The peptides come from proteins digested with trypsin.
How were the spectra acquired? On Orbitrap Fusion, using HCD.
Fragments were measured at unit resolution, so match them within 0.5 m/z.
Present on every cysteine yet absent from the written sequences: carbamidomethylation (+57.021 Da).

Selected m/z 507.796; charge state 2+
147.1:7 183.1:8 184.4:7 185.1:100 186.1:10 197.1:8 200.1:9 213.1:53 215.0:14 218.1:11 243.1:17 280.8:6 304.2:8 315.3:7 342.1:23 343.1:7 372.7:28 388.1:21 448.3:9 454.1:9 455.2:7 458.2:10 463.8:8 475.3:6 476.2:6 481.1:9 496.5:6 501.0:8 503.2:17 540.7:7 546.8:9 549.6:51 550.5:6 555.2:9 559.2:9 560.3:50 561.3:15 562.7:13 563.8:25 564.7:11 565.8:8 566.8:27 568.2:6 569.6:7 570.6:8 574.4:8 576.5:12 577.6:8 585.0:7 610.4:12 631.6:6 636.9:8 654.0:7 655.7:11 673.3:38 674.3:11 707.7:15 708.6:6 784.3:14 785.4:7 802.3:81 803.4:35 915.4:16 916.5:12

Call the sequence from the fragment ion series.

The neutral mass calculated from the precursor m/z 507.796 and charge 2+ is 1013.577 Da.

y series read C-terminus first; origin at water plus a proton (19.018):
y1 147.1: +128.1 = K/Q
y2 218.1: +71.0 = A
y4 388.1: +170.0 = a mass that would fit A + V, or G + L/I
y5 503.2: +115.1 = D
y6 560.3: +57.1 = G
y7 673.3: +113.0 = L/I
y8 802.3: +129.0 = E
y9 915.4: +113.1 = L/I
Interval from the last y ion to the full peptide (MH+): 99.2 = V

Start at 1.007 (a proton) and follow the b series from the N-terminus:
b2 213.1: +212.1 = a mass that would fit D + P, or L/I + V
b3 342.1: +129.0 = E
b4 455.2: +113.1 = L/I

These singly charged ions give only part of the sequence: VLELGD{170.0}A(K/Q). Read L as L or I.

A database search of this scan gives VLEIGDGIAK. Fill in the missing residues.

170.0 = GI (calculated 170.106)
The whole peptide comes to 1013.576 Da, against 1013.577 measured.

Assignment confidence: near certain, 99%
Labelled peaks: a2 at 185.1 | y8 at 802.3 | b2 at 213.1 | y6 at 560.3 | y7 at 673.3 | y8+i at 803.4 | b3 at 342.1 | y4 at 388.1 | y5 at 503.2 | y9 at 915.4 | y6+i at 561.3 | y8-H2O at 784.3 | y7+i at 674.3 | y2 at 218.1 | y9^2 at 458.2 | y2-H2O at 200.1 | y1 at 147.1 | b4 at 455.2 | y6^2 at 280.8